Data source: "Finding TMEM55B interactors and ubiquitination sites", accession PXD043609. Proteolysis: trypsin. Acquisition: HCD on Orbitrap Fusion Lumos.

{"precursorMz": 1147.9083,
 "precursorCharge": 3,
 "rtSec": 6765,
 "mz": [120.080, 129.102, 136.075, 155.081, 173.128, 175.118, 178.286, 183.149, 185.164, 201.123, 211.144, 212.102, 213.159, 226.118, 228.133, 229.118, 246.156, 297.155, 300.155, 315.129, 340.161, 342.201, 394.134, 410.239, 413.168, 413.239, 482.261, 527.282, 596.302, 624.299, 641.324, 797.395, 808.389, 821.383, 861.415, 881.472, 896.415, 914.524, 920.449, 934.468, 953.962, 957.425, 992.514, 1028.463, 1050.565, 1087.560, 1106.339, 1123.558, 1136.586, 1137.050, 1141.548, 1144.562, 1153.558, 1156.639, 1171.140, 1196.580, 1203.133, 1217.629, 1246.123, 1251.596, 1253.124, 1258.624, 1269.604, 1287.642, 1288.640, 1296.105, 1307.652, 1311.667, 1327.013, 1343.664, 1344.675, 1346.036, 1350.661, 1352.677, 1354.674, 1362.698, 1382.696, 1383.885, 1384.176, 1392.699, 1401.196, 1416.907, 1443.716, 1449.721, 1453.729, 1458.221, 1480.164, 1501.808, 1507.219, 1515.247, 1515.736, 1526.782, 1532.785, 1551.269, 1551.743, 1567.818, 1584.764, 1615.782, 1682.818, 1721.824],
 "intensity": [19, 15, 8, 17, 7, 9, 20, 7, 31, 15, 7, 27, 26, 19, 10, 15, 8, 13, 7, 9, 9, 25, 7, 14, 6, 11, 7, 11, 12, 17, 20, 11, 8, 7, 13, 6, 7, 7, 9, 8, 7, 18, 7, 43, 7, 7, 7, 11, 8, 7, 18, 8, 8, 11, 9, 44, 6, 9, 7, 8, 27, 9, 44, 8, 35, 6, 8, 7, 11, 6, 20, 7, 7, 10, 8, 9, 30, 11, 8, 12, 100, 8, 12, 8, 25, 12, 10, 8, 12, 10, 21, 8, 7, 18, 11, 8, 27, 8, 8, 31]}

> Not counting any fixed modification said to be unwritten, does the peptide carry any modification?
Yes. What should be reported: carbamidomethylation on C24.

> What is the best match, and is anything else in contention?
{"LVEANNPQAISQQDLVHMAIQIAC[Carbamidomethyl]GMSYLAR": "high"}

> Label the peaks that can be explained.
136.075	immonium Y
173.128	internal IS-CO
175.118	y1
185.164	a2
201.123	internal IS
212.102	internal NP
213.159	b2
226.118	internal PQ
229.118	internal VE
246.156	y2
297.155	internal PQA
300.155	internal VEA
315.129	internal EAN
340.161	internal NPQ
342.201	b3
410.239	internal PQAI
413.239	b4
527.282	b5
624.299	b6-NH3
641.324	b6
797.395	y7
861.415	y15^2
920.449	b9-NH3
957.425	y8
1028.463	y9
1050.565	b10
1141.548	y10
1196.580	y21^2
1251.596	y11-H2O
1253.124	y22^2
1269.604	y11
1288.640	y23^2
1343.664	y24-H2O^2
1352.677	y24^2
1382.696	y12
1401.196	y25^2
1453.729	y13
1458.221	y26^2
1515.247	y27^2
1515.736	y27^2 isotope
1584.764	y14
1721.824	y15

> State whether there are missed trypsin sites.
No site was missed.

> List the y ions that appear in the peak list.
y1, y2, y7, y8, y9, y10, y11, y12, y13, y14, y15, y21, y22, y23, y24, y25, y26 and y27.

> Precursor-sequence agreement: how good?
Compared with the calculated m/z (1147.9074), the error amounts to +0.8 ppm.

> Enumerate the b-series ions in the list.
b2, b3, b4, b5, b6 and b10.